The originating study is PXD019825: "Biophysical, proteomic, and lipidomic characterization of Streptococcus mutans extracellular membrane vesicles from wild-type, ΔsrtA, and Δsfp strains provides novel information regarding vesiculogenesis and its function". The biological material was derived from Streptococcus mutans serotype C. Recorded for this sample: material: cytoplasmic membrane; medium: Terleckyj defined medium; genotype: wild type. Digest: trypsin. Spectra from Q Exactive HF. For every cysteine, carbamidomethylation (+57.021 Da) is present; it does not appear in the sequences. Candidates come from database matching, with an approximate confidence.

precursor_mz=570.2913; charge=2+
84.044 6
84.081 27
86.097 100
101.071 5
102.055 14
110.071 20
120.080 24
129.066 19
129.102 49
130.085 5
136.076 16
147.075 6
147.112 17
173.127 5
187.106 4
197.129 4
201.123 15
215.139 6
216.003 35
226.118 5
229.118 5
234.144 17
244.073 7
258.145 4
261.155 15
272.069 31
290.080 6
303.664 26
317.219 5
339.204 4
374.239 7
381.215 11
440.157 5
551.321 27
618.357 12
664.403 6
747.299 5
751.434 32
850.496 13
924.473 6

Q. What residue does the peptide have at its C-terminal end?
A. K, lysine.

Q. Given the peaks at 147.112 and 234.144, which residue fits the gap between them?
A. The interval measures 87.032 and matches serine (S), residue mass 87.032.

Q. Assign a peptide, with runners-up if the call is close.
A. {"ECVSLGLFSK": 0.99}

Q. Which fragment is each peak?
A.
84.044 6 E-H2O immonium
84.081 27 K-NH3 immonium
86.097 100 L/I immonium
101.071 5 unassigned
102.055 14 a1
110.071 20 unassigned
120.080 24 F immonium
129.066 19 unassigned
129.102 49 y1-H2O
130.085 5 y1-NH3
136.076 16 unassigned
147.075 6 unassigned
147.112 17 y1
173.127 5 internal SL-CO
187.106 4 internal VS
197.129 4 unassigned
201.123 15 internal SL
215.139 6 unassigned
216.003 35 unassigned
226.118 5 unassigned
229.118 5 unassigned
234.144 17 y2
244.073 7 unassigned
258.145 4 internal SLG
261.155 15 unassigned
272.069 31 b2-H2O
290.080 6 b2
303.664 26 unassigned
317.219 5 unassigned
339.204 4 unassigned
374.239 7 unassigned
381.215 11 y3
440.157 5 unassigned
551.321 27 y5
618.357 12 unassigned
664.403 6 y6
747.299 5 unassigned
751.434 32 y7
850.496 13 y8
924.473 6 unassigned